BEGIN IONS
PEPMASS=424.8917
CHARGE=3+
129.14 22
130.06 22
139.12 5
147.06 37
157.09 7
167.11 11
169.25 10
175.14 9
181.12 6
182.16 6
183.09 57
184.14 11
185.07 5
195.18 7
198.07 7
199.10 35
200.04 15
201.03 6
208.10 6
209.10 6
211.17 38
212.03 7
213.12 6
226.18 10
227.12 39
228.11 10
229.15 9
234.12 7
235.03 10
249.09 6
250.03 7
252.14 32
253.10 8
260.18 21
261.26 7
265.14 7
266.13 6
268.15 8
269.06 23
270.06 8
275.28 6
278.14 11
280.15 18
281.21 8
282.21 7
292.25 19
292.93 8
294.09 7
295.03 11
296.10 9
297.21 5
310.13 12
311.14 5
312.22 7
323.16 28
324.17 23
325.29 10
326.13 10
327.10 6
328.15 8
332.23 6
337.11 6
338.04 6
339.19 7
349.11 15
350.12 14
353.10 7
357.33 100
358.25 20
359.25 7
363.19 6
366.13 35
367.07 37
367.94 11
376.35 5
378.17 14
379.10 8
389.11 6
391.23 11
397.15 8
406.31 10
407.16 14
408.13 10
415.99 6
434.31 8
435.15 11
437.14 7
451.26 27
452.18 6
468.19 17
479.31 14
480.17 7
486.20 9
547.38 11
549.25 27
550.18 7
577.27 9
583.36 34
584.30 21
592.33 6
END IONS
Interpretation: AQS[Phospho]PLLPEPLK (very high, 99%)
Modified residues: phosphorylation on S3; Molecular formula: C55H94N13O19P; Precursor mass error: +0.5 ppm; Intensity explained: 31%; Backbone bonds with an ion: 7 of 10; Protein match: Microtubule-associated protein 6 (Map6, Q7TSJ2); Location: 685-695; Precursor neutral mass: 1271.653 Da
Peak assignments:
y1 147.06
b2-17 183.09
y2 260.18
b3-98 269.06
y5(2+) 292.25
b3-18 or y6(2+) 349.11
y3 357.33
y3 iso1 358.25
b4-98 366.13
b3 367.07
b3 iso1 367.94
y4 486.20
b5 577.27
y5 583.36

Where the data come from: Species of origin: Mus musculus. Which instrument? Orbitrap Fusion Lumos. Low-resolution MS/MS; allow 0.5 m/z on fragment masses.